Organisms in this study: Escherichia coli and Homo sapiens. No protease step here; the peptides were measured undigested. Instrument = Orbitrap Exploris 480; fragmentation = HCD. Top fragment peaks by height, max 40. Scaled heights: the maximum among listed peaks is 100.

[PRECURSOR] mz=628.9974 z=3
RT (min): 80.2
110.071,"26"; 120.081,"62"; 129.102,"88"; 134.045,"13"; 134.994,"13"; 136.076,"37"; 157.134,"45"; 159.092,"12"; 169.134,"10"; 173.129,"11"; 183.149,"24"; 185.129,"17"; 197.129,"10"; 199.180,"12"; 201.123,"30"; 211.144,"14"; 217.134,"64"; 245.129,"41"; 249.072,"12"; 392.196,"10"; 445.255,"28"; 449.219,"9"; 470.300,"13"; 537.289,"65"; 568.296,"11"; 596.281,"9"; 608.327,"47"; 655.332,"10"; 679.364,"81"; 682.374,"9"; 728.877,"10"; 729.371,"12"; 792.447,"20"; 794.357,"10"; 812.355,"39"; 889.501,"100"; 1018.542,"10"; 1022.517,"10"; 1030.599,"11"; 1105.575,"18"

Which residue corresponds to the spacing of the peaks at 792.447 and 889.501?
Observed difference: 97.054. Matching residue: proline (P). Residue mass: 97.053.

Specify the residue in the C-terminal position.
Glutamine (Q).

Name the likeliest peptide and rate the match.
ALPFFGFSEPLAAPRHQ, probability 99%

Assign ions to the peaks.
537.289 = y4, 608.327 = y5, 679.364 = y6, 792.447 = y7, 889.501 = y8, 445.255 = y8++, 1018.542 = y9, 1105.575 = y10, 655.332 = y12++, 728.877 = y13++, 185.129 = b2, 157.134 = a2, 183.149 = int LP-CO, 211.144 = int LP, 217.134 = int PF-CO, 245.129 = int PF, 392.196 = int PFF, 449.219 = int PFFG, 110.071 = imm H, 120.081 = imm F

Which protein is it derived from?
Ubiquitin-like modifier-activating enzyme 1 (UBA1, P22314, Homo sapiens), residues 930 to 946.

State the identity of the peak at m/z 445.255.
That's y8++ at m/z 445.255, in other words the last 8 residues (PLAAPRHQ), charge 2+.

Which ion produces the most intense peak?
At m/z 889.501 the ion is y8, which denotes the last 8 residues (PLAAPRHQ), charge 1+.

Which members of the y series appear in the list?
y4, y5, y6, y7, y8, y9, y10, y12 and y13.